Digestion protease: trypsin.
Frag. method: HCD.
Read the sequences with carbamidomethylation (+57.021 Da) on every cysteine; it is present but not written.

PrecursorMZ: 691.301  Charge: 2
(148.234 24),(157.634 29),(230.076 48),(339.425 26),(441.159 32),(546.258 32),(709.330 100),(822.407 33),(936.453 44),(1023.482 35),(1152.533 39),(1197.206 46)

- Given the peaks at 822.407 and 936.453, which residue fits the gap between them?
  Difference 114.046, in line with asparagine (N) (residue mass 114.043).

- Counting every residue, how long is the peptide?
  11 amino acid residues.

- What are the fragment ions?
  [(709.330, "y5"), (230.076, "b2"), (936.453, "y7"), (1152.533, "y9"), (1023.482, "y8"), (822.407, "y6"), (546.258, "y4")]

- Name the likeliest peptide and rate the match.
  1. NDESNIYENQR, probability 0.99